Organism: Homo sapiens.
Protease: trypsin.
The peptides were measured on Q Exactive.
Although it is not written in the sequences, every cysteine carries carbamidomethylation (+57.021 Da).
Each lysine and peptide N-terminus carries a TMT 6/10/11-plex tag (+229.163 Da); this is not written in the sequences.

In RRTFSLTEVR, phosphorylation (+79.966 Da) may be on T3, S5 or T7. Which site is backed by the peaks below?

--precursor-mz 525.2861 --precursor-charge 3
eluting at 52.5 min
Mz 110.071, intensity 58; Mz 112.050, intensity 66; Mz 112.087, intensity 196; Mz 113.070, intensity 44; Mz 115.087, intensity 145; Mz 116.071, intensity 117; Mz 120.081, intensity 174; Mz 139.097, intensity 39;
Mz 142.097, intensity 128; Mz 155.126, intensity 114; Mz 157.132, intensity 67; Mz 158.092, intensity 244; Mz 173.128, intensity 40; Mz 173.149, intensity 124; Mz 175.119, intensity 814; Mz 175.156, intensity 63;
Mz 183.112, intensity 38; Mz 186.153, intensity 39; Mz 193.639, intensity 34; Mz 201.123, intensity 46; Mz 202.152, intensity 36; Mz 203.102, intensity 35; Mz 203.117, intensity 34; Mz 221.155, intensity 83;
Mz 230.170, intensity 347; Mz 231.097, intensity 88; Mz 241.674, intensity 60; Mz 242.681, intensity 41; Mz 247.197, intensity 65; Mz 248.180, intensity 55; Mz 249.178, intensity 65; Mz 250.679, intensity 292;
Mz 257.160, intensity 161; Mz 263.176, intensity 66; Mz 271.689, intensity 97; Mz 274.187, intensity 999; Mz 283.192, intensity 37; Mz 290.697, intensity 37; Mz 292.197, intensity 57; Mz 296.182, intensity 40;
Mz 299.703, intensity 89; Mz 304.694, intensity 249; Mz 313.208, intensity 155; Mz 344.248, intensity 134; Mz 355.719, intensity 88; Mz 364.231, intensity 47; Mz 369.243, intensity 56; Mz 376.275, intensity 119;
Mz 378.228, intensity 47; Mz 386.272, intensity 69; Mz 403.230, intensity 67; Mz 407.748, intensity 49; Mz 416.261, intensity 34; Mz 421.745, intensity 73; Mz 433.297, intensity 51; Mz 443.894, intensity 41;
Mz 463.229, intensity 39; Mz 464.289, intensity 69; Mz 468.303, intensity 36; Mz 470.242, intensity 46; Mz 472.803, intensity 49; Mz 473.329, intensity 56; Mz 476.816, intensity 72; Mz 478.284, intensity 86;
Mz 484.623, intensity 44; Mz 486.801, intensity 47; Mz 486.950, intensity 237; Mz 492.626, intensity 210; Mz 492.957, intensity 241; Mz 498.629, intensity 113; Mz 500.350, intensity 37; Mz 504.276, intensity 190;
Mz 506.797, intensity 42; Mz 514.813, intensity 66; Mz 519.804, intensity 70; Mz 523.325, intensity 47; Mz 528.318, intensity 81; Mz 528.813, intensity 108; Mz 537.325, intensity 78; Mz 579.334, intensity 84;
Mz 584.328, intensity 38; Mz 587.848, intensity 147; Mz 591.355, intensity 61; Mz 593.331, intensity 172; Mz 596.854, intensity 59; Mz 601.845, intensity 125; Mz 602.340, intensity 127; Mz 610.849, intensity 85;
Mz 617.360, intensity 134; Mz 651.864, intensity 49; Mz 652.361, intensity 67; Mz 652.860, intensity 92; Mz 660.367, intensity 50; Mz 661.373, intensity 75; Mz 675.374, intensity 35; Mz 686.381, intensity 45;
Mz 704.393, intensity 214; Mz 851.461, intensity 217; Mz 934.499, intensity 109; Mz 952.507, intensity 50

Modification at T3 explains y6 at 704.393 and y7 at 851.461; modification at S5 does not. A fit to y4 at 504.276, y6 at 704.393 and y7 at 851.461 is obtained with T3 and not with T7. Answer: T3 (RRT(ph)FSLTEVR).

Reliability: almost certain
Annotation: 112.09 = imm. R-NH3 | 120.08 = imm. F | 158.09 = y1-NH3 | 175.12 = y1 | 193.64 = b1++ | 230.17 = whole tag | 257.16 = y2-NH3 | 263.18 = b2-NH3++ | 271.69 = b2++ | 274.19 = y2 | 313.21 = b3-H3PO4++ | 386.27 = b1 | 403.23 = y3 | 470.24 = b5-H2O++ | 486.80 = b6-H3PO4++ | 492.63 = parent-H3PO4+++ | 492.96 = parent-H3PO4+++ M+1 | 504.28 = y4 | 537.33 = b7-H3PO4++ | 601.85 = b8-H3PO4++ | 617.36 = y5 | 686.38 = y6-H2O | 704.39 = y6 | 851.46 = y7 | 934.50 = y8-H3PO4